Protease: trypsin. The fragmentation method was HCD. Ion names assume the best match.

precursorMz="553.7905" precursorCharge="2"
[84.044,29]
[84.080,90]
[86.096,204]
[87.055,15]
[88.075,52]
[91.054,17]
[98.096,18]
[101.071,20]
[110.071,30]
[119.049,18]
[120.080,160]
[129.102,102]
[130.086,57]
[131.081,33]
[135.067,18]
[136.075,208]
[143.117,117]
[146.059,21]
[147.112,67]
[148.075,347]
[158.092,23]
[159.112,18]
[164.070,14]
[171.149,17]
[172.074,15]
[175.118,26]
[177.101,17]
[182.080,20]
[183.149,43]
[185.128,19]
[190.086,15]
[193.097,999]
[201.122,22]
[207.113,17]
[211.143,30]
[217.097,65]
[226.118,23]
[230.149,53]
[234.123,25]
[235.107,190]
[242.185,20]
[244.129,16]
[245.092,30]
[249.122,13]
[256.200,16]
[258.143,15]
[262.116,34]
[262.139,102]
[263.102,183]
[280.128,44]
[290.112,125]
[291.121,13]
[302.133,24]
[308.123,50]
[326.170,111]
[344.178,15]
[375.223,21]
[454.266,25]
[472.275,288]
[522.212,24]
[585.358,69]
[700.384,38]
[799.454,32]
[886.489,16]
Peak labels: 193.097 is a1, 472.275 is y4, 136.075 is immonium Y, 86.096 is immonium L/I, 290.112 is b2-18, 326.170 is DIP internal, 262.139 is y2, 129.102 is y1-18, 84.080 is immonium K-17, 585.358 is y5, 147.112 is y1, 130.086 is y1-17, 308.123 is b2, 280.128 is a2, 183.149 is IP-28 internal, 700.384 is y6, 799.454 is y7, 211.143 is IP internal, 454.266 is y4-18, 302.133 is SVD internal, 522.212 is b4, 375.223 is y3, 244.129 is y2-18, 886.489 is y8
Rank 1: (cam)-YSVDIPLDK (fairly confident)
Modified residues: carbamidomethylation on the N-terminus | Chemical formula: C50H79N11O17 | Monoisotopic mass: 1105.5655 Da | Matched intensity: 61% | Cleavages seen: 8 of 8 | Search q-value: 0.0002